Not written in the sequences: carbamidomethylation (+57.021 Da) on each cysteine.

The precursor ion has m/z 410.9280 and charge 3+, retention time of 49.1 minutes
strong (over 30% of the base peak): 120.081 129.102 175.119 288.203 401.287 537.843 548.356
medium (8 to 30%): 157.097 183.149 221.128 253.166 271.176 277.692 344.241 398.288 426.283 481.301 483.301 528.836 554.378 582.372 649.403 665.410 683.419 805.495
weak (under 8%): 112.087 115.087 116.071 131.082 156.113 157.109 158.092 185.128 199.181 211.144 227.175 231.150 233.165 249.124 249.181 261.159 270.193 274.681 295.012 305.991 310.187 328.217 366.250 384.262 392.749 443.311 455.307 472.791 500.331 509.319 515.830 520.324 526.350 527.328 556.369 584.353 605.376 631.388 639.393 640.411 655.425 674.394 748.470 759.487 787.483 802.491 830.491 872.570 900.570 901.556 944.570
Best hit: GVLRGVTFLLR, probability 0.99
Mods: none
From protein: Alpha-1B-glycoprotein (A1BG, P04217)
Protein positions: 141-151
Species: Homo sapiens
Precursor neutral mass: 1229.762 Da
Fragment annotation:
537.84  y9(2+)
401.29  y3
129.10  a2
548.36  y4
120.08  imm. F
288.20  y2
175.12  y1
649.40  y5
554.38  a6
582.37  b6
683.42  b7
221.13  TF-CO internal
665.41  b7-H2O
483.30  b5
271.18  y2-NH3
398.29  a4
157.10  b2
426.28  b4
805.50  y7
528.84  b10(2+)
481.30  y8(2+)
233.17  FL-CO internal
655.43  a7
787.48  y7-H2O
830.49  b8
802.49  a8
249.12  TF internal
158.09  y1-NH3
270.19  y2-H2O
261.16  FL internal
199.18  LL-CO internal
384.26  y3-NH3
520.32  b10-NH3(2+)
455.31  a5
227.18  LL internal
944.57  y8-NH3
631.39  y5-H2O
472.79  y8-NH3(2+)
748.47  y6
112.09  imm. R-NH3
157.11  y1-H2O
274.68  y4(2+)

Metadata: The sample comes from Homo sapiens. enzyme=trypsin. Fragmentation type: HCD.